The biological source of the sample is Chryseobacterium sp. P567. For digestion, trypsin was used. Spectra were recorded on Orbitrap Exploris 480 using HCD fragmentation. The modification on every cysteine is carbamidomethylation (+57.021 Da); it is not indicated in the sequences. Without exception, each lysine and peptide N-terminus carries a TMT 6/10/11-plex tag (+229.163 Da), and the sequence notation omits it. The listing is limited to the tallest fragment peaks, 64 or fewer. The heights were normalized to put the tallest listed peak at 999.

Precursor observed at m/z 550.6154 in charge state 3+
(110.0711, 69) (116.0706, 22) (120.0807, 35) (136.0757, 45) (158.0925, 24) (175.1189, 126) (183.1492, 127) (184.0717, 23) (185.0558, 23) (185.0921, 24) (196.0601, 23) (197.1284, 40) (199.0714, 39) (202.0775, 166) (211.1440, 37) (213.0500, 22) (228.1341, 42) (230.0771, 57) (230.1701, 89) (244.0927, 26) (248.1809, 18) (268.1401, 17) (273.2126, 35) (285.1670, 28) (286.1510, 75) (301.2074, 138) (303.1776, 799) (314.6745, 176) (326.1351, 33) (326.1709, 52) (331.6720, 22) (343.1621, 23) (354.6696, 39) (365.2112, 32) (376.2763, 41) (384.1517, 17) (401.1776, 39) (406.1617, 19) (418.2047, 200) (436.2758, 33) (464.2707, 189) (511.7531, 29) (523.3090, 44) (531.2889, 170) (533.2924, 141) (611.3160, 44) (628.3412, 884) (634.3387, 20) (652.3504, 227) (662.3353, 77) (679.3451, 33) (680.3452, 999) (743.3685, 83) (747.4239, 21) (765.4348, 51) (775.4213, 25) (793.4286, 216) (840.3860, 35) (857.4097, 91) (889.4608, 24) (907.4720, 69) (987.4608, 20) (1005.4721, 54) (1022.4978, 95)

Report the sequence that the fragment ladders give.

Taking the precursor at m/z 550.6154 with its charge of 3+, we get a neutral mass of 1648.824 Da.

y ions, from the C-terminus, starting at water plus a proton (19.018):
y1 175.1189: +156.1011 = R
y2 303.1776: +128.0587 = Q
y3 418.2047: +115.0271 = D
y4 531.2889: +113.0842 = L/I
y5 628.3412: +97.0523 = P
y6 743.3685: +115.0273 = D
y7 857.4097: +114.0412 = N
Going from the last y ion to the whole peptide (MH+): 792.42 = an unread stretch

In the b series, reading runs from the N-terminus and begins at a proton (1.007):
b1 301.2074: +300.2001 = A with the terminal +229.16
b2 464.2707: +163.0633 = Y
b4 680.3452: +216.0745 = a mass that would fit D + T, or E + S
b5 793.4286: +113.0834 = L/I
b6 907.4720: +114.0434 = N
b7 1022.4978: +115.0258 = D

Sequence with mass gaps: AY[216.0745 Da]LNDPLDQR. Leu and Ile weigh the same, so both are written L.

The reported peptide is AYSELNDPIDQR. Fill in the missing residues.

216.0745: SE, 216.075 by calculation
Its calculated mass is 1648.826 Da, and the precursor gives 1648.824.

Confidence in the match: 0.99
Identified fragments:
ion	m/z
y1	175.1189
y2	303.1776
y3	418.2047
y4	531.2889
y5	628.3412
y5^2+	314.6745
y6	743.3685
y7	857.4097
b1	301.2074
b2	464.2707
b4	680.3452
b5	793.4286
b6	907.4720
b7	1022.4978
y1-17	158.0925
y2-18	285.1670
y2-17	286.1510
y3-17	401.1776
y5-17	611.3160
y7-17	840.3860
b3-18	533.2924
b4-18	662.3353
b5-18	775.4213
b6-18	889.4608
b7-17	1005.4721
a1	273.2126
a2	436.2758
a3	523.3090
a4	652.3504
a5	765.4348
internal PI-28	183.1492
internal PI	211.1440
internal LN	228.1341
internal ND	230.0771
internal DQ	244.0927
internal DPI	326.1709
internal LND	343.1621
immonium Y	136.0757
cleaved tag	230.1701